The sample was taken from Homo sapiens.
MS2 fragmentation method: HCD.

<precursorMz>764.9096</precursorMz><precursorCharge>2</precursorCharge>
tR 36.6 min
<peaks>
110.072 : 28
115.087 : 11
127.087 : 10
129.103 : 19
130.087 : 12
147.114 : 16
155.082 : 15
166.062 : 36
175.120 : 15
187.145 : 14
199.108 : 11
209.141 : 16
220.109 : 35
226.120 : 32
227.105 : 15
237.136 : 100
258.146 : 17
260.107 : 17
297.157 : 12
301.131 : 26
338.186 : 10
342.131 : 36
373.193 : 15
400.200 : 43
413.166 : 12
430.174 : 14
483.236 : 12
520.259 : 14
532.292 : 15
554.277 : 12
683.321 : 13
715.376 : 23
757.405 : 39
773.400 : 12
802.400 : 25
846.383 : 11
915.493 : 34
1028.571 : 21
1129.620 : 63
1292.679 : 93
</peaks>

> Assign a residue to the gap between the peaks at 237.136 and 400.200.
The distance between the peaks is 163.064, which fits the residue mass of tyrosine (Y), 163.063.

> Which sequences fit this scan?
{"VHYTILNNHVYR": 0.99}

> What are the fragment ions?
Imm-H 110.072
y1 175.120
a2 209.141
b2 237.136
int. HY 301.131
y2 338.186
b3 400.200
b4-H2O 483.236
y11^2 715.376
y6 802.400
y7 915.493
y8 1028.571
y9 1129.620
y10 1292.679

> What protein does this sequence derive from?
Protein O-glucosyltransferase 3 (POGLUT3, Q7Z4H8), residues 194 to 205.

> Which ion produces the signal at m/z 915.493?
Peak at m/z 915.493, assigned y7: the last 7 residues (LNNHVYR), charge 1+.